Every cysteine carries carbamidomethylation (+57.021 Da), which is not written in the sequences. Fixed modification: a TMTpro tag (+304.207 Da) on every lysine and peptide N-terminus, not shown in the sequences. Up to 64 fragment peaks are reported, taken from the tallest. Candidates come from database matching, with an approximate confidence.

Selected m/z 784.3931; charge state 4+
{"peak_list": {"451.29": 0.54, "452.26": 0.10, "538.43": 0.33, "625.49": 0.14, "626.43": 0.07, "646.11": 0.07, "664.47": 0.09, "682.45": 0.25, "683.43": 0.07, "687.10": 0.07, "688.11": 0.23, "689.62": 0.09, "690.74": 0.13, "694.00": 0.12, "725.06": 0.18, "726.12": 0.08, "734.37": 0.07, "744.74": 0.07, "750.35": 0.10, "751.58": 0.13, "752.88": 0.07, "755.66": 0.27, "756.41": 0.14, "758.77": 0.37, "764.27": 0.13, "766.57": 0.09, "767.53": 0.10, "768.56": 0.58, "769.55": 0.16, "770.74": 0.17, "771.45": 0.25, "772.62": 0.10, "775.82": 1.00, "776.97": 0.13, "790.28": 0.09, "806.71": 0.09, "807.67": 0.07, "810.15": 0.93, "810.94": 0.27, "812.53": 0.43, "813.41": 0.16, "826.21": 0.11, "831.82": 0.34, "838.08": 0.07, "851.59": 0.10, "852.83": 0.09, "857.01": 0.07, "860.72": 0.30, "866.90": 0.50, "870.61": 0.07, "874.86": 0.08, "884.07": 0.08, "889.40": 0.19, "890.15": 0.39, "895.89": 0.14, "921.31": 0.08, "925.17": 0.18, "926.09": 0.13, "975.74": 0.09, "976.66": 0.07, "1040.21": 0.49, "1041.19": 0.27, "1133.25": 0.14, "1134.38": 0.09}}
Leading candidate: VEHNQSYSQAGITETEWTSGSSK (almost certain)
Mods: only the fixed ones; Error: -0.5 ppm; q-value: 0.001; Protein: Lamina-associated polypeptide 2, isoforms beta/gamma (TMPO, P42167); Protein positions: 217-239; Species: Homo sapiens; Residues whose order the peaks leave open: V1-Q9, G11-I12
Matched peaks: 451.29 (y1); 452.26 (y1 isotope); 538.43 (y2); 625.49 (y3); 626.43 (y3 isotope); 664.47 (y4-H2O); 682.45 (y4); 683.43 (y4 isotope); 689.62 (b9++); 725.06 (b10++); 758.77 (y11++); 769.55 (y5); 810.15 (b12++); 851.59 (b13-H2O++); 860.72 (b13++); 925.17 (b14++); 975.74 (b15++); 1040.21 (b16++); 1133.25 (b17++)

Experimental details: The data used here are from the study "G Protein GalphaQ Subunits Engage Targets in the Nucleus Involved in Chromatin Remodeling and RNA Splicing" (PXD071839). The sample was obtained from Homo sapiens. Proximity labeling screen to identify signaling partners of the G protein alpha subunit Galphaq in HEK293A cells using TurboID fused to wild-type or constitutively active (Q209L) Galphaq, with a plasma membrane-targeted TurboID-CaaX as a non-specific control, each in triplicate. Biotinylated proteins were captured by streptavidin and quantified by TMT10plex multiplexed LC-MS/MS. Conditions of this sample: strain: HEK293A; material: cells; extract: streptavidin pulldown of biotinylated proteins; multiplexed conditions: Galphaq(Q209L)-TurboID, Galphaq(wild type)-TurboID, TurboID-CaaX control. Enzyme: trypsin. Setup: Orbitrap Fusion, CID. The fragment scans are low resolution (about ±0.5 m/z).